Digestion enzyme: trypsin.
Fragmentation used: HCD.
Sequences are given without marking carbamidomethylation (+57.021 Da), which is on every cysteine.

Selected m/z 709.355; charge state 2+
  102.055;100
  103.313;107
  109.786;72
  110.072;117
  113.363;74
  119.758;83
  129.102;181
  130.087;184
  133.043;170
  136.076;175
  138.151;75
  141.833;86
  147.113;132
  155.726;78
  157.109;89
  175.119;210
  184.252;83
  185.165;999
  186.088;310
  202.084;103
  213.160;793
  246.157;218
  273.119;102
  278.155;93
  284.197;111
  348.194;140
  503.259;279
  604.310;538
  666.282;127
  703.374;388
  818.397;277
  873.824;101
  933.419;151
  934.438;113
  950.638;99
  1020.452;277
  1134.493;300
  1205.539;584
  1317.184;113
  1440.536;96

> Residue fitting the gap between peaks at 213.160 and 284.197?
The observed gap, 71.037, agrees with the residue mass of alanine (A), 71.037.

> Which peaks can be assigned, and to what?
102.055 imm(E), 157.109 y1-H2O, 175.119 y1, 185.165 a2, 186.088 int. AN, 202.084 int. NS, 213.160 b2, 246.157 y2, 273.119 int. ANS, 284.197 b3, 503.259 y5, 604.310 y6, 703.374 y7, 818.397 y8, 933.419 y9, 1020.452 y10, 1134.493 y11, 1205.539 y12

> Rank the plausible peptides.
LVANSDDVTAGEAR [very strong, 99%]

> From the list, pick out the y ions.
y1, y2, y5, y6, y7, y8, y9, y10, y11 and y12.

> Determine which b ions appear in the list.
b2 and b3.

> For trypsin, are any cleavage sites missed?
There are none.

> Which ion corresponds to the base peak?
The identity of the m/z 185.165 peak is a2: the first 2 residues (LV), charge 1+, minus CO.